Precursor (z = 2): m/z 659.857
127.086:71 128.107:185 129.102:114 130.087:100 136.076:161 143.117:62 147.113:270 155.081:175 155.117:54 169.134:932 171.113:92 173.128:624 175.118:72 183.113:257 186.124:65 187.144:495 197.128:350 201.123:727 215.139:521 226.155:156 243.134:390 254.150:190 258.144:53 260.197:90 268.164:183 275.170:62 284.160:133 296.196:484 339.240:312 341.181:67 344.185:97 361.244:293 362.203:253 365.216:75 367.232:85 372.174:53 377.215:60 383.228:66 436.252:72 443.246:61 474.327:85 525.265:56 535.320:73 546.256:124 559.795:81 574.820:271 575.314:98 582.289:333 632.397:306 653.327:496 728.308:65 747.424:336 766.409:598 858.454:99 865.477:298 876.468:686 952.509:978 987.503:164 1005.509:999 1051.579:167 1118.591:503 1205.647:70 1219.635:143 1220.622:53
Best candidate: VTIEEDGTITIK
Reliability: near certain
Share of listed intensity explained: 53%
Cleavages seen: 10 of 11
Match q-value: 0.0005
From protein: Uncharacterized protein (PSYICH_LOCUS2143, A0A9P0CI49)
Fragment assignments: y1-H2O (129.102), y1-NH3 (130.087), y1 (147.113), a2 (173.128), b2-H2O (183.113), int(TI-CO) (187.144), int(TI-H2O) (197.128), b2 (201.123), int(TI) (215.139), int(IE) (243.134), y2 (260.197), b3-H2O (296.196), y3 (361.244), int(IEE) (372.174), b4 (443.246), y4 (474.327), y10++ (559.795), y6 (632.397), y7 (747.424), y8-H2O (858.454), y8 (876.468), y9-H2O (987.503), y9 (1005.509), y10 (1118.591), y11 (1219.635)
Likely also present: LGPVSVIAGYSQK (2+), giving b2 (171.113), b3 (268.164), y2 (275.170), y3 (362.203), b4 (367.232), y4 (525.265), y5 (582.289), y6 (653.327), y7 (766.409), y8 (865.477), y9 (952.509), y10 (1051.579), y12 (1205.647)

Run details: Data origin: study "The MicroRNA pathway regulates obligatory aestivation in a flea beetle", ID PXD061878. The origin of the sample is Psylliodes chrysocephalus. Experimental condition: material: whole body, adult females (pool of 4). Proteolytic enzyme: trypsin. Run on Q Exactive, fragmented with HCD.